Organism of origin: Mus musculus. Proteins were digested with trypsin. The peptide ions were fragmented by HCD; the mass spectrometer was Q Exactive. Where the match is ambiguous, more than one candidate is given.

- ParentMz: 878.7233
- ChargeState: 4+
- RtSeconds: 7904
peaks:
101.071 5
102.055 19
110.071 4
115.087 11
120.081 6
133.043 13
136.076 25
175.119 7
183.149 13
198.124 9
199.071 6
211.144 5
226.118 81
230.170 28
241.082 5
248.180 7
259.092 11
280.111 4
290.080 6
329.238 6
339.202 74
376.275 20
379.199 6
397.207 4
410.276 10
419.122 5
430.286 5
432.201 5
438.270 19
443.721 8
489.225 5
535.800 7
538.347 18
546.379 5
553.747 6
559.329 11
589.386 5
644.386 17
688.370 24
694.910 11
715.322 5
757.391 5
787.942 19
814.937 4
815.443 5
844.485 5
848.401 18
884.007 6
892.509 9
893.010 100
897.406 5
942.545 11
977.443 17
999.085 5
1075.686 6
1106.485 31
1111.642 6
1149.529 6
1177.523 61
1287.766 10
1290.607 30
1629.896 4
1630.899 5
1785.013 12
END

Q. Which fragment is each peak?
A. {"y1 +K[TMT6plex]": 376.275, "y3 +NV": 589.386, "y5 +K[TMT6plex]E": 1075.686, "y5^2": 538.347, "y7 +PD": 1287.766, "y7^2": 644.386, "y8^2 +T": 694.910, "y10^2 +GE": 787.942, "y11^2 +I": 844.485, "y12 +P": 1785.013, "y12^2": 893.010, "y13^2 +V": 942.545, "y14^2 +L": 999.085, "y16^2 +PQ": 1111.642, "b1 +[TMT6plex]-V": 329.238, "b2 +T": 430.286, "b3 +E": 559.329, "b4 +E": 688.370, "b5 +C[Carbamidomethyl]": 848.401, "b6 +E": 977.443, "b7 +E": 1106.485, "b8 +A": 1177.523, "b9 +I": 1290.607, "y12-18^2": 884.007, "a8": 1149.529, "internal IP-28": 183.149, "internal PQ-28": 198.124, "internal IP": 211.144, "internal PQ": 226.118, "internal EE-18": 241.082, "internal EE": 259.092, "internal EC[Carbamidomethyl]": 290.080, "internal IPQ": 339.202, "internal PIGE": 397.207, "internal EEC[Carbamidomethyl]": 419.122, "internal PQLV": 438.270, "imm Q": 101.071, "imm E": 102.055, "imm C(cam)": 133.043, "intact tag": 230.170}

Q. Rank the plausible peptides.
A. {"[TMT6plex]-VTEEC[Carbamidomethyl]EEAIPQLVPIGETPDK[TMT6plex]ENVK[TMT6plex]": 0.99}

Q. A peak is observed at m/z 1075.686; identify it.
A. The peak at m/z 1075.686 comes from y5, that is, the last 5 residues (KENVK), charge 1+.

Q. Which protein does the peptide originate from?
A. Ribosomal L1 domain-containing protein 1 (Rsl1d1, Q8BVY0), residues 343 to 367.

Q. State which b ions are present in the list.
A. b1, b2, b3, b4, b5, b6, b7, b8 and b9.